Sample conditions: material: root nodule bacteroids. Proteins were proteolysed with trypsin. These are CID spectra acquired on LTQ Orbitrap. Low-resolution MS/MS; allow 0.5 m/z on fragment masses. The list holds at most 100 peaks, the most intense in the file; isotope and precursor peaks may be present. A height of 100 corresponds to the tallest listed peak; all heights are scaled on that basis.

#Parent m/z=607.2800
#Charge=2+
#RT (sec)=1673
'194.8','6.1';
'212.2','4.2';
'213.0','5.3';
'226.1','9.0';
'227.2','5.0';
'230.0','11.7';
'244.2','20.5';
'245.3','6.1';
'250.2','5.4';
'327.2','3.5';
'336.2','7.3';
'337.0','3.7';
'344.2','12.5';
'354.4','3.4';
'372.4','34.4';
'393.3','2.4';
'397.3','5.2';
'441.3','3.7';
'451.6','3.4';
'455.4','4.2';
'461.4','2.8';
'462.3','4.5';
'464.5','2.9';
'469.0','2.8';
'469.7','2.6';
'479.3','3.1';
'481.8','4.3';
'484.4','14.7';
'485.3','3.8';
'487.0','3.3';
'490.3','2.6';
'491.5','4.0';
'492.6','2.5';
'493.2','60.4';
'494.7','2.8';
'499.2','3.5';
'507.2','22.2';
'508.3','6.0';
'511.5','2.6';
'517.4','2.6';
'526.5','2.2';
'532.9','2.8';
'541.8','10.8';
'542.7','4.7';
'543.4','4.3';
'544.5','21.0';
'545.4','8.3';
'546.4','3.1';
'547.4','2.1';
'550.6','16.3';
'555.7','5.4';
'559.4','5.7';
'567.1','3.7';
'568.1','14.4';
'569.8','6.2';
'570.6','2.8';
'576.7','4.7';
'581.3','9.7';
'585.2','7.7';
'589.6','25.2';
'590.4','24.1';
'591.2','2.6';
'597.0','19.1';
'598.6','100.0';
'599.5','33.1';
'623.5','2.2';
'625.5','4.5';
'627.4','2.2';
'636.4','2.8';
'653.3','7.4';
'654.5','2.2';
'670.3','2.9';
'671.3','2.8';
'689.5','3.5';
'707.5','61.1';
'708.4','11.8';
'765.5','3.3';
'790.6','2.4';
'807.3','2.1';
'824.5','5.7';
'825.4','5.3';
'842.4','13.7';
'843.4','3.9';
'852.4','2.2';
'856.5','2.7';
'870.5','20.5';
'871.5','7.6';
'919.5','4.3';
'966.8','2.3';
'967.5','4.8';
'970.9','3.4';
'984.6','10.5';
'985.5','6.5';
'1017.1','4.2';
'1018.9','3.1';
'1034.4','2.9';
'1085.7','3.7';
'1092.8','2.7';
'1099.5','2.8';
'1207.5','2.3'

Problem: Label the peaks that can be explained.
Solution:
244.2  y2 +PK
372.4  y3 +K
544.5  y5 +GD
707.5  y6 +Y
870.5  y7 +Y
984.6  y8 +N
493.2  y8++
550.6  y9++ +D
230.0  b2 +ND
344.2  b3 +N
507.2  b4 +Y
670.3  b5 +Y
842.4  b7 +GD
226.1  y2-H2O
689.5  y6-H2O
967.5  y8-NH3
212.2  b2-H2O
327.2  b3-NH3
490.3  b4-NH3
653.3  b5-NH3
479.3  a4
598.6  precursor-H2O++
508.3  b4 isotope
545.4  y5 isotope
654.5  b5-NH3 isotope
708.4  y6 isotope
843.4  b7 isotope
871.5  y7 isotope
985.5  y8 isotope

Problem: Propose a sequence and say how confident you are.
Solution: NDNYYGDKPK - 99%